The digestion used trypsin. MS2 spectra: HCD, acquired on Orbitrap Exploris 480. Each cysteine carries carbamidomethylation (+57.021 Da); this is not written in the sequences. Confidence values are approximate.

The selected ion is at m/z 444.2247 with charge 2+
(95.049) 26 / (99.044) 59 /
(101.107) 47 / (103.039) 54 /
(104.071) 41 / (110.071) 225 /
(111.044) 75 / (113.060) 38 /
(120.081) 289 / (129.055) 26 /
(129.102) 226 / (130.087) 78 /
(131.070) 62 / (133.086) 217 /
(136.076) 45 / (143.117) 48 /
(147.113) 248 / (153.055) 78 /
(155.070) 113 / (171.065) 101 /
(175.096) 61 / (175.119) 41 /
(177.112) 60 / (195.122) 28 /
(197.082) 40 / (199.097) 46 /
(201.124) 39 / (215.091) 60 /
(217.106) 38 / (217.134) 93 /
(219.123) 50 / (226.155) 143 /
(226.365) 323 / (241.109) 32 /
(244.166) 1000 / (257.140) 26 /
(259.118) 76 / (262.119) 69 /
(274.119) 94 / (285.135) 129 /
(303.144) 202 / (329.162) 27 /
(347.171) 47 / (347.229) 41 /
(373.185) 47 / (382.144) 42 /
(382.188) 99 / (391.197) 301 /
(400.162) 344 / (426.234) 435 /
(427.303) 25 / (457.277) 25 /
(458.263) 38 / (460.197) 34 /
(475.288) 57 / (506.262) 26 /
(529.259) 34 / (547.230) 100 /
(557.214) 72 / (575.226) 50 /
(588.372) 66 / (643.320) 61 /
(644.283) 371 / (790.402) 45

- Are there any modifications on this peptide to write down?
  No modification to report.

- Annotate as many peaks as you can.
  - 147.113: y1
- 244.166: y2
- 506.262: y4
- 643.320: y5
- 382.188: b3
- 529.259: b4
- 644.283: b5
- 129.102: y1-H2O
- 130.087: y1-NH3
- 226.155: y2-H2O
- 217.134: a2
- 400.162: internal HFD
- 547.230: internal FHFD
- 101.107: imm K
- 110.071: imm H
- 120.081: imm F

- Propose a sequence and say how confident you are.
  PFHFDPK [firm]

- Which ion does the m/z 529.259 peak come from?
  Identity of m/z 529.259: b4 - the first 4 residues (PFHF), charge 1+.

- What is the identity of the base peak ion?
  Ion y2 is the peak at m/z 244.166: the last 2 residues (PK), charge 1+.

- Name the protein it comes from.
  Unconventional myosin-Vb (MYO5B, Q9ULV0), residues 666 to 672.

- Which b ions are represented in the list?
  b3, b4 and b5.